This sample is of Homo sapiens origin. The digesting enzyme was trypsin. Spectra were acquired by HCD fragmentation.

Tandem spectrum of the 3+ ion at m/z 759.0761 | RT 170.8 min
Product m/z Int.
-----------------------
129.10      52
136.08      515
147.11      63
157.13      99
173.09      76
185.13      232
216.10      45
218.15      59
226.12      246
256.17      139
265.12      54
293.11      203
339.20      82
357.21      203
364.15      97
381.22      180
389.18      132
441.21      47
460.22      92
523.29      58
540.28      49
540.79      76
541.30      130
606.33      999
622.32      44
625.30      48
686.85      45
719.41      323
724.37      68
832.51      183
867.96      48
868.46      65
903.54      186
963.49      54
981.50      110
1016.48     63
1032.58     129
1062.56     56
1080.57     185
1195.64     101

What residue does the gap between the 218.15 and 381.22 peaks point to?
With a residue mass of 163.06, tyrosine (Y) matches the gap of 163.07.

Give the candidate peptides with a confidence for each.
1. LAATPSPGASQVYEALLPQYAK - 0.99

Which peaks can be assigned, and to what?
y1-H2O 129.10, Y immonium 136.08, y1 147.11, a2 157.13, internal AT 173.09, b2 185.13, internal SQ 216.10, y2 218.15, internal PQ 226.12, b3 256.17, internal YE-CO 265.12, internal YE 293.11, b4-H2O 339.20, b4 357.21, internal YEA 364.15, y3 381.22, internal PQY 389.18, internal PGASQ 441.21, internal PQYA 460.22, b6-H2O 523.29, internal PGASQV 540.28, b6 541.30, y5 606.33, y6 719.41, y16^2 867.96, y16^2 isotope 868.46, b11-H2O 963.49, b11 981.50, y9 1032.58, b12-H2O 1062.56, b12 1080.57, y10 1195.64